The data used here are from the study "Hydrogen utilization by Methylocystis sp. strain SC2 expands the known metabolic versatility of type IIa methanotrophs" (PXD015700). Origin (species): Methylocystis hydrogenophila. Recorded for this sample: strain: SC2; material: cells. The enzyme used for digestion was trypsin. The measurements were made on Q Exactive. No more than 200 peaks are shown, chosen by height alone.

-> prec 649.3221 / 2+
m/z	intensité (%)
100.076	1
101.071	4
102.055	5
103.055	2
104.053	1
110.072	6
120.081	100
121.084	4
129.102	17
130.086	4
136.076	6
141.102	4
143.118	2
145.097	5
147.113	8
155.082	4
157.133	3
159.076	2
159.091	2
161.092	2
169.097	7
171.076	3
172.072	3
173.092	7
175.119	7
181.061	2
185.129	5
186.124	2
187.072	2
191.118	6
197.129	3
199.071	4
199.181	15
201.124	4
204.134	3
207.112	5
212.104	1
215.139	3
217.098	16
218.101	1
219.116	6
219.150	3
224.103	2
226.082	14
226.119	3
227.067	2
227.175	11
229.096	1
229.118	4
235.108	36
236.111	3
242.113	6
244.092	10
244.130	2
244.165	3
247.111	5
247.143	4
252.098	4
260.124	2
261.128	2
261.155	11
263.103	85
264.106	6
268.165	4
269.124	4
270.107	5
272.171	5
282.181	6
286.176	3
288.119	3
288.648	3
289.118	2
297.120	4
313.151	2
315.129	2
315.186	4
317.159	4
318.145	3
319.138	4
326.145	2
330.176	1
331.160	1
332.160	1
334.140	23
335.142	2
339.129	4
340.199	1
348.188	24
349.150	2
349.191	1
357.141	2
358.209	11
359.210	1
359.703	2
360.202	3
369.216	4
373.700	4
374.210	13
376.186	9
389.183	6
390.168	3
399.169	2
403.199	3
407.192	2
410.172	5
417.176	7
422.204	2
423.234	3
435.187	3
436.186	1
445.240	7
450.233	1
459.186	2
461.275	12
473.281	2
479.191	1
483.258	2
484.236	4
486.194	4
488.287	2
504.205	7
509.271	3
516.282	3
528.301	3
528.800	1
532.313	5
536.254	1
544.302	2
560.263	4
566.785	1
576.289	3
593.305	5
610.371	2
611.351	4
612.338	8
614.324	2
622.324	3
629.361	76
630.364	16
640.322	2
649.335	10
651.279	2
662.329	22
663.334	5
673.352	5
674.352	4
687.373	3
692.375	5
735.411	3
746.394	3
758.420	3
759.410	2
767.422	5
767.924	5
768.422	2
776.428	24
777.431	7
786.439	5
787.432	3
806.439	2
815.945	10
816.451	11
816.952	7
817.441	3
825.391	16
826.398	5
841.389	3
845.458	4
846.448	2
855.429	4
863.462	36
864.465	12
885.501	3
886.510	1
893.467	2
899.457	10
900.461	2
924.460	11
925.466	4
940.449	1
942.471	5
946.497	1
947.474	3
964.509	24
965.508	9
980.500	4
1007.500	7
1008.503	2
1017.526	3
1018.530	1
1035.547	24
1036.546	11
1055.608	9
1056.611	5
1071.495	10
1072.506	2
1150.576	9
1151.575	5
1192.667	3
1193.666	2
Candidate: FDATSFPALSNK, 60%; else FDTASFPALSNK, 15%
The peaks leave doubt about the order of one residue pair.
Identified fragments under the best match: 147.113 is y1 +K, 261.155 is y2 +N, 348.188 is y3 +S, 461.275 is y4 +L, 532.313 is y5 +A, 629.361 is y6 +P, 315.186 is y6^2+, 776.428 is y7 +F, 863.462 is y8 +S, 964.509 is y9 +T, 1035.547 is y10 +A, 1150.576 is y11 +D, 263.103 is b2 +FD, 334.140 is b3 +A, 435.187 is b4 +T, 129.102 is y1-H2O, 130.086 is y1-NH3, 244.130 is y2-NH3, 330.176 is y3-H2O, 331.160 is y3-NH3, 611.351 is y6-H2O, 612.338 is y6-NH3, 758.420 is y7-H2O, 759.410 is y7-NH3, 845.458 is y8-H2O, 423.234 is y8-H2O^2+, 946.497 is y9-H2O, 509.271 is y10-H2O^2+, 566.785 is y11-H2O^2+, 417.176 is b4-H2O, 504.205 is b5-H2O, 651.279 is b6-H2O, 235.108 is a2, 407.192 is a4, 640.322 is parent-H2O^2+, 141.102 is int. PA-CO, 145.097 is int. AT-CO, 155.082 is int. AT-H2O, 157.133 is int. AL-CO, 159.076 is int. DA-CO, 169.097 is int. PA, 173.092 is int. AT, 185.129 is int. AL, 187.072 is int. DA, 201.124 is int. LS, 242.113 is int. ATS-H2O, 260.124 is int. ATS, 270.107 is int. DAT-H2O, 282.181 is int. PAL, 288.119 is int. DAT, 332.160 is int. SFP, 369.216 is int. PALS, 403.199 is int. SFPA, 483.258 is int. PALSN, 120.081 is imm(F), 121.084 is imm(F) isotope, 236.111 is a2 isotope, 264.106 is b2 isotope, 335.142 is b3 isotope, 349.191 is y3 isotope, 436.186 is b4 isotope, 630.364 is y6 isotope, 777.431 is y7 isotope, 864.465 is y8 isotope, 965.508 is y9 isotope, 1036.546 is y10 isotope, 1151.575 is y11 isotope